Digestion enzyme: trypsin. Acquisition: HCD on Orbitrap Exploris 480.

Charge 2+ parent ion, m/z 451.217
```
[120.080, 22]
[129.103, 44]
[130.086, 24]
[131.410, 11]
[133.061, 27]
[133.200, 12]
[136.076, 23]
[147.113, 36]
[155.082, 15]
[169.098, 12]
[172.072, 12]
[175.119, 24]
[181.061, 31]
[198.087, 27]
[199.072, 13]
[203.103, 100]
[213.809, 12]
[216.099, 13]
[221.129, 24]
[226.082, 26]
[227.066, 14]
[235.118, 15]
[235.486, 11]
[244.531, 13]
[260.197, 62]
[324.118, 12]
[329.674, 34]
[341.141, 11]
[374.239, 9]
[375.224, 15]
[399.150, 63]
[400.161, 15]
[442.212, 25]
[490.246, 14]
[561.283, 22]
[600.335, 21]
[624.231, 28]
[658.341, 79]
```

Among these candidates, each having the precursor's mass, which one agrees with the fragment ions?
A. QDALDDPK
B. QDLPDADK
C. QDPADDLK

Choice C (QDPADDLK). Matched b and y ions stand at 3 for A, 3 for B and 8 for C.

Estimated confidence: 0.99
Fragment annotation: y6 658.341; internal-DPAD 399.150; y2 260.197; y1-H2O 129.103; y1 147.113; y6^2 329.674; b6-H2O 624.231; b2-H2O 226.082; p-H2O^2 442.212; y1-NH3 130.086; y5 561.283; y3 375.224; y4 490.246; b2-NH3 227.066; a2 216.099; internal-PA 169.098; b3-NH3 324.118; b3 341.141